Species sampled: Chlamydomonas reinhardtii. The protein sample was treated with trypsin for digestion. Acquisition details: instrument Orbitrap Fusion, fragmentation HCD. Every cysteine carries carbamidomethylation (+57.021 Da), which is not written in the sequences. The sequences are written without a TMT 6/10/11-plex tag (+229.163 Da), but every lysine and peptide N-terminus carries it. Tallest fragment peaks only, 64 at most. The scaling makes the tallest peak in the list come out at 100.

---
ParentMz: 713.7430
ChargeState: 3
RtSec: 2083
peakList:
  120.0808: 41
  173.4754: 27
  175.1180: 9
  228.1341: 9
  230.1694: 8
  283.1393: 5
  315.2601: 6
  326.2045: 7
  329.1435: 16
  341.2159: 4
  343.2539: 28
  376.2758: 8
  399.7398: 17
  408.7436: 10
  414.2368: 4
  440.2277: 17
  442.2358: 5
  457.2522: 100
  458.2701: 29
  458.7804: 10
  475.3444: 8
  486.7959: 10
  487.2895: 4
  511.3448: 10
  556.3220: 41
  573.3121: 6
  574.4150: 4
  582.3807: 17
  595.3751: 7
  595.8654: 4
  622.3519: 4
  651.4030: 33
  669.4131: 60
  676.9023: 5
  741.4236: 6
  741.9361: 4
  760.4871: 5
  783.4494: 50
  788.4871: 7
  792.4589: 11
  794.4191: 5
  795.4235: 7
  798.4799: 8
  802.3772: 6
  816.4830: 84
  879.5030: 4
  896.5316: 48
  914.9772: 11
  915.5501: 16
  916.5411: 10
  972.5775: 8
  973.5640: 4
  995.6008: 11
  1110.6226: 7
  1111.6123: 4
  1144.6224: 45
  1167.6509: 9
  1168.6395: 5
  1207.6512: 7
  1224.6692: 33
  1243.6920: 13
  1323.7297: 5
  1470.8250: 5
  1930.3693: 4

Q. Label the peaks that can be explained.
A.
mz,ion
457.2522,y4
816.4830,b6
669.4131,b5
783.4494,y7
896.5316,y8
1144.6224,b10
556.3220,y5
120.0808,immonium F
1224.6692,y12
651.4030,b5-H2O
343.2539,b1
440.2277,y4-NH3
582.3807,b4
329.1435,VGGD internal
915.5501,b7
1243.6920,b11
995.6008,y9
511.3448,b3
1167.6509,y11
175.1180,y1
228.1341,LN internal
798.4799,b6-H2O
972.5775,b8
230.1694,whole tag
788.4871,a6
1207.6512,y12-NH3
1110.6226,y10
315.2601,a1
283.1393,PGQ internal
1470.8250,b13
1323.7297,y13
879.5030,y8-NH3
341.2159,LNI internal

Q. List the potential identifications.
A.
* IPAASFVGGDVLNIVPGQR (prob. 99%)

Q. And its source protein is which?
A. Uncharacterized protein (CHLRE_18g750047v5, A0A2K3CNK7), residues 3972 to 3990; the same sequence is also encoded elsewhere (other genes: 3).

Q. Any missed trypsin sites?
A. None.